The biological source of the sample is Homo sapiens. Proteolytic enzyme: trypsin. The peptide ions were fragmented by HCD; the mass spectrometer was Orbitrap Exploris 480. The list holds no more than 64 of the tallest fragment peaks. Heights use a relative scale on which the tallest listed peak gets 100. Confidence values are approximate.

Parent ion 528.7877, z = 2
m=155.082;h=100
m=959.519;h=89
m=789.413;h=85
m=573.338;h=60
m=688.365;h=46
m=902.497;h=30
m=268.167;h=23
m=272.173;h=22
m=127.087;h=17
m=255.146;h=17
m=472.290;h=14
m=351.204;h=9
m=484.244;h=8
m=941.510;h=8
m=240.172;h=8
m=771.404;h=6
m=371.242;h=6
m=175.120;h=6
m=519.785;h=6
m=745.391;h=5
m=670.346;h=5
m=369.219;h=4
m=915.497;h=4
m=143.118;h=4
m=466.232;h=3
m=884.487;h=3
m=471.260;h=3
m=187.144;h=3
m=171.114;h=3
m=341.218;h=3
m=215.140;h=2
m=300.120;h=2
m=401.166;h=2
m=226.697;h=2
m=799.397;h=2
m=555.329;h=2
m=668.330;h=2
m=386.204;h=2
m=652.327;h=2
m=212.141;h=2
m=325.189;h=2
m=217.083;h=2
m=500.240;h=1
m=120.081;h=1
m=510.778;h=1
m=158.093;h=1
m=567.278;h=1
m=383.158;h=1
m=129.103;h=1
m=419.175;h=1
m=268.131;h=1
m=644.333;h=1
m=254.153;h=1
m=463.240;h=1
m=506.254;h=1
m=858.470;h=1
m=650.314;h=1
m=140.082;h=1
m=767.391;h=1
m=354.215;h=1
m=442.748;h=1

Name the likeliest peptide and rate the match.
AVPGEVDTLR (0.95)

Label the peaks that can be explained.
789.413 y7
268.167 b3
240.172 a3
771.404 y7-H2O
371.242 y3-H2O
175.120 y1
519.785 p-H2O 2+
143.118 a2
171.114 b2
401.166 GEVD internal
668.330 b7
386.204 y7-H2O 2+
325.189 b4
158.093 y1-NH3
254.153 VPG internal
650.314 b7-H2O